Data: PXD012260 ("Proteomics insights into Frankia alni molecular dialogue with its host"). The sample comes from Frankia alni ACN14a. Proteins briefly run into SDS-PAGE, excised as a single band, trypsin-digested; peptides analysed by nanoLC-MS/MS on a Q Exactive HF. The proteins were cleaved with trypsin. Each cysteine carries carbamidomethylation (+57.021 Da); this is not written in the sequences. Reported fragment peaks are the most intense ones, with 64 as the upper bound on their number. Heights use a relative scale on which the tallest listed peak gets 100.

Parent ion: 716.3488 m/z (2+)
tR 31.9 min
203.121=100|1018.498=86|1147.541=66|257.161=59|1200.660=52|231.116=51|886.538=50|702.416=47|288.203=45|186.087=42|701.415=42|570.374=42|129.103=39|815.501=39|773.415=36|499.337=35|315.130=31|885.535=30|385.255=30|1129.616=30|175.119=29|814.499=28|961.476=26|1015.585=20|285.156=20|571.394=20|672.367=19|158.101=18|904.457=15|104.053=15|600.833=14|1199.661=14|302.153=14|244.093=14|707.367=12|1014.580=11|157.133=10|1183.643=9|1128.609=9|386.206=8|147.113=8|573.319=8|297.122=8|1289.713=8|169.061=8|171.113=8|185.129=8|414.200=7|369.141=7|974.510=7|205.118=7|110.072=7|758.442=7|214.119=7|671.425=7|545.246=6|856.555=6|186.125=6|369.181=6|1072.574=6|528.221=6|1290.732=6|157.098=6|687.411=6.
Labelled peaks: 104.05 immonium M | 175.12 y1 | 186.09 b3 | 214.12 int. GGV | 244.09 int. EGG | 257.16 a4 | 285.16 b4 | 288.20 y2 | 385.26 y3 | 386.21 a5 | 414.20 b5 | 672.37 y6 | 773.42 y7 | 904.46 y8 | 961.48 y9 | 1018.50 y10 | 1147.54 y11
Putative peptide: AGGVEGGMTTGEPLR (confident)
Theoretical neutral mass: 1430.6824 Da; Intensity explained: 36%; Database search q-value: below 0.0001; Taxon: Frankia alni; Residues the ladder does not order: A1-G3, T10-E12
Probable second peptide in the scan: MVANEALMAPVRK (2+, m/z 715.39): 147.11 y1 | 231.12 b2 | 302.15 b3 | 499.34 y4 | 570.37 y5 | 701.42 y6 | 814.50 y7 | 885.54 y8 | 1014.58 y9 | 1199.66 y11